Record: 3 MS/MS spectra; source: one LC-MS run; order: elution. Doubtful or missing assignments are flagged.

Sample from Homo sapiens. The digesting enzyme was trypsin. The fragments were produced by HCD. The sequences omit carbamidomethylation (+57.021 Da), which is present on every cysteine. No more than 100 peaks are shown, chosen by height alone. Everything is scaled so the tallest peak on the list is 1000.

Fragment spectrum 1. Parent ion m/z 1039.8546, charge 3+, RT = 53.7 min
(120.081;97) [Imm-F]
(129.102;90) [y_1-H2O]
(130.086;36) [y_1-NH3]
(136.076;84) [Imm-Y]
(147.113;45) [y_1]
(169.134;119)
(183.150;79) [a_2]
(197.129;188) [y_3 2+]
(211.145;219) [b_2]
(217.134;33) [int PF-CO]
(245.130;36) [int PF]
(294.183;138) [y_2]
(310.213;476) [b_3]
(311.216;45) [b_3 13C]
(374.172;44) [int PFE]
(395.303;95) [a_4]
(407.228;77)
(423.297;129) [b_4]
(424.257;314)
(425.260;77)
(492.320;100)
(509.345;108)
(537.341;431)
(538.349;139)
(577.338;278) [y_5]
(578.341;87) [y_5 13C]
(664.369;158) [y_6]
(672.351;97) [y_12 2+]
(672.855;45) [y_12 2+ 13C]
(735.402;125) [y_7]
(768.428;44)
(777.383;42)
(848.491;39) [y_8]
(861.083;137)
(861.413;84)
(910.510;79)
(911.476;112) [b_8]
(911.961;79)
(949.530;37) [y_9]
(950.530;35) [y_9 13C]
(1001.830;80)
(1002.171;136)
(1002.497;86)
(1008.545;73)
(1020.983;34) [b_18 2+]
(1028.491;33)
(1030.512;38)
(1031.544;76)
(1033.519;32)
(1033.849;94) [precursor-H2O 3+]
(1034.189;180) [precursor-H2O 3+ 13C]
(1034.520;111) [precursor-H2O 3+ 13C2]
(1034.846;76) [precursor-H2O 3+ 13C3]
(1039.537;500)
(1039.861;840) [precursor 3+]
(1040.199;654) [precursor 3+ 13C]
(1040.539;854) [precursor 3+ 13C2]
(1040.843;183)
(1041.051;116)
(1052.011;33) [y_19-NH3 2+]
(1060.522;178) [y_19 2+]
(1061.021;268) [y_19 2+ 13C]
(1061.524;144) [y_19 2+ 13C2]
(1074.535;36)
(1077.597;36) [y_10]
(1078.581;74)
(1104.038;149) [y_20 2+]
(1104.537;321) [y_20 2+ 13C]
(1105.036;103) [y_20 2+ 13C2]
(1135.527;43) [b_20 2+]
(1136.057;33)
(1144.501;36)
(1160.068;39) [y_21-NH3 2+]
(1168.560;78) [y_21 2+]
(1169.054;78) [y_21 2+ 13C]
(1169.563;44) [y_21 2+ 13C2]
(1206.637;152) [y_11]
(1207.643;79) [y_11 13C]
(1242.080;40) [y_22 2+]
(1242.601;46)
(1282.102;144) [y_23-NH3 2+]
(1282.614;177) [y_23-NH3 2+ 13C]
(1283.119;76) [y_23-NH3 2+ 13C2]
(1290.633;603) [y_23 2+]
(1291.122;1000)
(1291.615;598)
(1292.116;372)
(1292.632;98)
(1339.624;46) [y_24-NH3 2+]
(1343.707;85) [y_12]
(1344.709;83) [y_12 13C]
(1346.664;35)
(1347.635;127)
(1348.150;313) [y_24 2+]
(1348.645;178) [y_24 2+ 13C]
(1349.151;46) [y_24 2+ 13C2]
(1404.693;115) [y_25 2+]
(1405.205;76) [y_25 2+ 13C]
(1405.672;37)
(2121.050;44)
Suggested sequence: IPVLN[+0.9840]PFESPSDYSNLHEQTLASPSVFK (leaning); IPVLNPFESPSDYSN[+0.9840]LHEQTLASPSVFK (doubtful); IPVLNPFESPSDYSNLHEQTLASPSVFK with an M+1 precursor (doubtful)

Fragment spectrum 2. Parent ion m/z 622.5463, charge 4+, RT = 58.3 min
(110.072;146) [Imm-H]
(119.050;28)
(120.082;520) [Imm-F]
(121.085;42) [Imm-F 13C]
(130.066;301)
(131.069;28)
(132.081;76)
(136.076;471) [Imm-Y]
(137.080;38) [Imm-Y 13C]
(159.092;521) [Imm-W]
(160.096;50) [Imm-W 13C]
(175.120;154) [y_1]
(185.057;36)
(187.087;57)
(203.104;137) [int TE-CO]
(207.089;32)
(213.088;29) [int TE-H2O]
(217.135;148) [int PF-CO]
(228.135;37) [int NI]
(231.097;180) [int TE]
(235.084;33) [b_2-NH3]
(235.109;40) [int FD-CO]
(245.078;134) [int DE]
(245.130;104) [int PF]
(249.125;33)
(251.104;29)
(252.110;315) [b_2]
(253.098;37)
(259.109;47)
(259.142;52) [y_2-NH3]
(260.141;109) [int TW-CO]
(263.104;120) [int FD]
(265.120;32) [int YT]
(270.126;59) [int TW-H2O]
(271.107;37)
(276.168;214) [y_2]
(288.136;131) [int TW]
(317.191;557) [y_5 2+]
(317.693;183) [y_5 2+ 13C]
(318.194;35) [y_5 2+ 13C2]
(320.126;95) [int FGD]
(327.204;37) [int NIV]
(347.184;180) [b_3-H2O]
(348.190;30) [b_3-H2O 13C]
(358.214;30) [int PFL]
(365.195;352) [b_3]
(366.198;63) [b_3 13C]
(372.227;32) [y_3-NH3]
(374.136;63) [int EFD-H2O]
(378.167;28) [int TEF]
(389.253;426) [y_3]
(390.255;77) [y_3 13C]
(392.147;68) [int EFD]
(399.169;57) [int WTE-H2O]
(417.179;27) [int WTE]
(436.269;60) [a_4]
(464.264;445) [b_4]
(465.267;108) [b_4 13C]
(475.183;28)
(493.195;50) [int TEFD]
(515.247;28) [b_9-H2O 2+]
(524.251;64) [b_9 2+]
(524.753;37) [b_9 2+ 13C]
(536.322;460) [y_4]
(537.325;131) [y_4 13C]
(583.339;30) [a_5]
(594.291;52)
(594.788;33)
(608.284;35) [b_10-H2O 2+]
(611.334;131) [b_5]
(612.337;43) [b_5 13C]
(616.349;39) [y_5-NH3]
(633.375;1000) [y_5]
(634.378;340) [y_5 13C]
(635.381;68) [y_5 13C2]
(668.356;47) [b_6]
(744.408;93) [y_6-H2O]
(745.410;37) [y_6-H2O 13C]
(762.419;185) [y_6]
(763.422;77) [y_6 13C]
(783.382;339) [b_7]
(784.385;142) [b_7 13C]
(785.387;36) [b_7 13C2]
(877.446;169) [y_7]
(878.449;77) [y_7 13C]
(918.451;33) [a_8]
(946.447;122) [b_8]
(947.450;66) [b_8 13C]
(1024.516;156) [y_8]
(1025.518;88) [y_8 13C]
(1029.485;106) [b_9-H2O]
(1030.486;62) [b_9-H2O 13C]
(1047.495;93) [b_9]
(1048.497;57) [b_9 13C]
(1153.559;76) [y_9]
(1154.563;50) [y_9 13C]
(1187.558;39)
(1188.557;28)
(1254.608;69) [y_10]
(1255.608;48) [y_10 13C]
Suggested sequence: HNIVFGDYTWTEFDEPFLTR (confident)
Chemical formula: C117H159N27O34

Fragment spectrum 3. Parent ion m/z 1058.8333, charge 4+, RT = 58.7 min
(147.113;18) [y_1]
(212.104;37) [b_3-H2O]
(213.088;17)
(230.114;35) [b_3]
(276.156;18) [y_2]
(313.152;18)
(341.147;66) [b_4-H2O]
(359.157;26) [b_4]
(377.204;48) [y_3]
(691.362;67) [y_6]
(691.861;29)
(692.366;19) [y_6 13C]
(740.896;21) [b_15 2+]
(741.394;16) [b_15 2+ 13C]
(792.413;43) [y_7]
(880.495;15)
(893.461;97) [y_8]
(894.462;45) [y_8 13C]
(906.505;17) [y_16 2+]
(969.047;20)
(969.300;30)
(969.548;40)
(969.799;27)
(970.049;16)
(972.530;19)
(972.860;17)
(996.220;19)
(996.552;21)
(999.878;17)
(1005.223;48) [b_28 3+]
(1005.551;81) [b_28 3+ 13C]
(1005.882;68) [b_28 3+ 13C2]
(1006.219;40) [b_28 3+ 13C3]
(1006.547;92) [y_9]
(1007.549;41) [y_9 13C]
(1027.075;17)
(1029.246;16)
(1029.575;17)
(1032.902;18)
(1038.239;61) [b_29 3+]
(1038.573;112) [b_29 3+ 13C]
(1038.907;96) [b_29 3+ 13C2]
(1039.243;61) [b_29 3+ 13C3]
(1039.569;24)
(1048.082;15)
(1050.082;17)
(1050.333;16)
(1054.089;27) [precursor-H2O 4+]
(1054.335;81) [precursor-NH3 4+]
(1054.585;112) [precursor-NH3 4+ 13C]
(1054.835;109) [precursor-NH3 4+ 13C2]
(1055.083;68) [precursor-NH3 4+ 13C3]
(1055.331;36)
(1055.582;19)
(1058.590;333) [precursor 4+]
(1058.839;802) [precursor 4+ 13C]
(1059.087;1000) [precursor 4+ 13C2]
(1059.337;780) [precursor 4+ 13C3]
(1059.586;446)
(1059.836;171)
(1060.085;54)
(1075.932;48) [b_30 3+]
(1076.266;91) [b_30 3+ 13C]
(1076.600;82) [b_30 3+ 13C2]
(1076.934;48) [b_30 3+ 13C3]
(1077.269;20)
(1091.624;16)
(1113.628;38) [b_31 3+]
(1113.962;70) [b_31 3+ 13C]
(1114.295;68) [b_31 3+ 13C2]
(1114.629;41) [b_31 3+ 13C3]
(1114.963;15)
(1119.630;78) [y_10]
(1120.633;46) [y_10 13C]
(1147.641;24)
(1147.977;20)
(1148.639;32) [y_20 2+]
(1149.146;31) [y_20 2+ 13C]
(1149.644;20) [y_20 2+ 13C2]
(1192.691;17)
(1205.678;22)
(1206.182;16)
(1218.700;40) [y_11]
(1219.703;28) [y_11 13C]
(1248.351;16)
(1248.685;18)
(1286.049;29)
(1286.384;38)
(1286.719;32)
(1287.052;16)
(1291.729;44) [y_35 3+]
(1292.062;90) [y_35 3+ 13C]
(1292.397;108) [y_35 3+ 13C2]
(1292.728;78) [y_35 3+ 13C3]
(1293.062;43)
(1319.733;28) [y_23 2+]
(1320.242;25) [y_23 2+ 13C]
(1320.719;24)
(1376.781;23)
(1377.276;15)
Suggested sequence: AGTEPSDAIRVVNAVLTQIDQIKRHSNVVILTTSNITEK with an M+1 precursor (fairly confident)
Chemical formula: C182H312N54O61